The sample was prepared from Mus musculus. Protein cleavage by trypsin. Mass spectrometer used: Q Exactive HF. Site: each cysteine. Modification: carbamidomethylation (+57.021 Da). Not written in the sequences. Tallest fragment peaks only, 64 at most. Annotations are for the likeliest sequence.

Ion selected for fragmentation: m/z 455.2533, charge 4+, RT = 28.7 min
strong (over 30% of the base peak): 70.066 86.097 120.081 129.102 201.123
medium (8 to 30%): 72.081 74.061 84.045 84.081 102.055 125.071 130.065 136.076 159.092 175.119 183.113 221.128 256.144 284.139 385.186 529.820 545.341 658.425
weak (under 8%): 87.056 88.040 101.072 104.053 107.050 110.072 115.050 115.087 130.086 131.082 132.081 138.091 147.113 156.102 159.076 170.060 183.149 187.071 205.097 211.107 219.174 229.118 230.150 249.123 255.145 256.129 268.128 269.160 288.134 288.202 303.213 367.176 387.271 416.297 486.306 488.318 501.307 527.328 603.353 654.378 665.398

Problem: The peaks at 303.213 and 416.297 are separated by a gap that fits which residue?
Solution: The match is leucine or isoleucine (L/I): gap 113.084, residue mass 113.084.

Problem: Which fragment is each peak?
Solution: y1 +R at 175.119, y2 +K at 303.213, y3 +I at 416.297, y4 +E at 545.341, y5 +L at 658.425, y9 2+ at 501.307, y10 2+ +G at 529.820, y11 2+ +F at 603.353, b2 +EV at 229.118, y4-H2O at 527.328, b2-H2O at 211.107, a1 at 102.055, a2 at 201.123, internal-GG-CO at 87.056, internal-GG at 115.050, internal-GT-CO at 131.082, internal-GT at 159.076, internal-FG at 205.097, internal-TF-CO at 221.128, internal-TK at 230.150, internal-TF at 249.123, internal-PW-CO at 256.144, internal-PW at 284.139, internal-WT at 288.134, internal-PWT-H2O at 367.176, internal-PWT at 385.186, Imm-P at 70.066, Imm-V at 72.081, Imm-T at 74.061, Imm-E-H2O at 84.045, Imm-K-NH3 at 84.081, Imm-L/I at 86.097, Imm-F at 120.081, Imm-W at 159.092

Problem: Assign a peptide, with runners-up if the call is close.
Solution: {"EVPWTFGGGTKLEIKR": "secure, 99%"}

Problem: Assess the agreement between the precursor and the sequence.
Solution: We calculate m/z 455.2532, so the error is +0.3 ppm.

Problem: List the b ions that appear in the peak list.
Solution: b2.